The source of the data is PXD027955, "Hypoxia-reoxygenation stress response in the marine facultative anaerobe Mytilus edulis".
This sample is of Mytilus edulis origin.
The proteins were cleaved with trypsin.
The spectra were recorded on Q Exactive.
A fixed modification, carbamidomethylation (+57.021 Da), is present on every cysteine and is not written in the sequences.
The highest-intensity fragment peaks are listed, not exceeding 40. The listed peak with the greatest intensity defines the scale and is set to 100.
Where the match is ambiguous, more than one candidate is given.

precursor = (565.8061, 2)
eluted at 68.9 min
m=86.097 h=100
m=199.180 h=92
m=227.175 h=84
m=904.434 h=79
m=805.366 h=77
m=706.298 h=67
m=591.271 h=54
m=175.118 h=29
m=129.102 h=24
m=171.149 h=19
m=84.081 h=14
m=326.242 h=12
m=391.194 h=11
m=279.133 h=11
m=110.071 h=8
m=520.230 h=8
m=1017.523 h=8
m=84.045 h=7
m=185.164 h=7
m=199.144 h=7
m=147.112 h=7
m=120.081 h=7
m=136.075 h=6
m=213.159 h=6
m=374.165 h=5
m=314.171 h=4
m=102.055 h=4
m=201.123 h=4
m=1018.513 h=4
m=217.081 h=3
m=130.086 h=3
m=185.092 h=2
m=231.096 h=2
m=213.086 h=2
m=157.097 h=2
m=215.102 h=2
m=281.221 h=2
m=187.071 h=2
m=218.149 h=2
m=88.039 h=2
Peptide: LLVVDAETDR
Certainty: 0.99
Next best: none in contention
Modifications: none
Precursor mass error: -0.2 ppm
Intensity explained: 88%
Bond coverage: 8 of 9
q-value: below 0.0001
Order not fixed by the main ion series: T8-D9
Annotation:
84.045  Imm-E-H2O
86.097  Imm-L/I
88.039  Imm-D
102.055  Imm-E
171.149  int(VV-CO)
175.118  y1
185.164  int(LV-CO)
187.071  int(DA)
199.144  int(VV)
199.180  a2
213.086  int(ET-H2O)
213.159  int(LV)
215.102  int(VD)
217.081  int(TD)
227.175  b2
231.096  int(ET)
314.171  int(VVD)
326.242  b3
374.165  y3-NH3
391.194  y3
520.230  y4
591.271  y5
706.298  y6
805.366  y7
904.434  y8
1017.523  y9